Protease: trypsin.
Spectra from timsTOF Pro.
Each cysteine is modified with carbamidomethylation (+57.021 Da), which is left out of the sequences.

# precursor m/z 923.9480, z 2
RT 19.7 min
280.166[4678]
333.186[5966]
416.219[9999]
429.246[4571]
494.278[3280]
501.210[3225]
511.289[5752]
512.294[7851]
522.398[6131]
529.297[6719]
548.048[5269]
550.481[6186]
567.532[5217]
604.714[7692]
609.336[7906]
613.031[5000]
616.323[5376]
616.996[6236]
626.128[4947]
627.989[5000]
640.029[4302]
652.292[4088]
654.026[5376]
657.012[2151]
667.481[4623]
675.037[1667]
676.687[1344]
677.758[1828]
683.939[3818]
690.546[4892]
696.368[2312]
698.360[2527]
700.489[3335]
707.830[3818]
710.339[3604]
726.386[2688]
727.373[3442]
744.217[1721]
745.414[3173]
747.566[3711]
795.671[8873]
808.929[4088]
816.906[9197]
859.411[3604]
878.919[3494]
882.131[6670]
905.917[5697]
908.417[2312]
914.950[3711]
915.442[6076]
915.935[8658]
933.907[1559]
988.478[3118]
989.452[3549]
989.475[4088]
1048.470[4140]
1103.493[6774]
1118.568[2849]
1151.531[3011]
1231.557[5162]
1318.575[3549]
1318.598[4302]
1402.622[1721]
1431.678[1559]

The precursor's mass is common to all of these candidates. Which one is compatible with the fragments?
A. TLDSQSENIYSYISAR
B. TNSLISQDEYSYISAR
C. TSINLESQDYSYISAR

B, peptide TNSLISQDEYSYISAR. Matches (b and y ions) = 5 for A, 13 for B and 9 for C.

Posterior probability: 99%
Interpreted peaks: 416.219 [b4], 609.336 [y5], 1103.493 [y9], 529.297 [b5], 915.442 [precursor-NH3(2+)], 333.186 [y3], 511.289 [b5-H2O], 616.323 [b6], 1231.557 [y10], 429.246 [y4-NH3], 1318.598 [y11], 707.830 [y12-NH3(2+)], 914.950 [precursor-H2O(2+)], 859.411 [b8], 727.373 [b7-NH3], 988.478 [b9], 1151.531 [b10], 726.386 [b7-H2O], 696.368 [y6], 1431.678 [y12]